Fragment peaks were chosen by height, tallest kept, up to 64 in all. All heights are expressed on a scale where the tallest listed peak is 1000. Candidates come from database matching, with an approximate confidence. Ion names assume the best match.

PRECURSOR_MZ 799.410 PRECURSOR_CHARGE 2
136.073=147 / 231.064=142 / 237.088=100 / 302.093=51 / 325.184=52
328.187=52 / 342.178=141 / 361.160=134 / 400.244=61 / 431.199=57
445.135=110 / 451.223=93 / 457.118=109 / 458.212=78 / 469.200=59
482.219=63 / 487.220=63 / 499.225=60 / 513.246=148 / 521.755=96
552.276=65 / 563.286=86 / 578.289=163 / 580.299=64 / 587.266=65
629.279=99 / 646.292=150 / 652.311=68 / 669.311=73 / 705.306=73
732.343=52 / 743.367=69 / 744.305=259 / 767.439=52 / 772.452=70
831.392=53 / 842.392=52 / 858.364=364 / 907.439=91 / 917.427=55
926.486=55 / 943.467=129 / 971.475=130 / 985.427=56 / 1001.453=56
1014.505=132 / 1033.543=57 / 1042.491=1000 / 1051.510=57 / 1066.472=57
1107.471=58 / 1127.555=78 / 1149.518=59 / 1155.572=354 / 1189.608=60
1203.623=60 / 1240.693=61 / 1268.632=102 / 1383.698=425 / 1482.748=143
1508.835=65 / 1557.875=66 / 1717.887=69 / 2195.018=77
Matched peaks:
b5	629.279
b6	744.305
b7	858.364
b8	971.475
b9	1042.491
b9^2+	521.755
b10	1155.572
b10^2+	578.289
b11	1268.632
b12	1383.698
b13	1482.748
b9-NH3^2+	513.246
a8	943.467
a9	1014.505
internal-DD	231.064
internal-IDV	328.187
First choice: DIREDDNIAIIDVP
Confidence in the match: confident, 99%
Chemical formula: C68H112N18O26
Calculated monoisotopic mass: 1596.7995 Da
Explained intensity: 52%
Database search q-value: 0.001
From protein: Integral membrane protein 2A (ITM2A, O43736)
Protein positions: 116-129
Taxon: Homo sapiens
Order not shown by the fragments: D1-D5

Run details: Organism(s): Homo sapiens. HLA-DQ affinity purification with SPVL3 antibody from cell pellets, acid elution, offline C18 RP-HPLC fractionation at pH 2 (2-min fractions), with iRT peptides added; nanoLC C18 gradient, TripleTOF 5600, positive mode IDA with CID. Sample conditions: run type: fraction series; strain: IHW09075; material: HLA-homozygous B lymphoblastoid cells; medium: RPMI with 15% fetal bovine serum and sodium pyruvate; extract: HLA-DQ-bound peptides (SPVL3 antibody affinity eluate); fraction: RP-HPLC fraction 23. Was there a digestion step? No, the peptides were measured without protease treatment. Measured on TripleTOF 5600.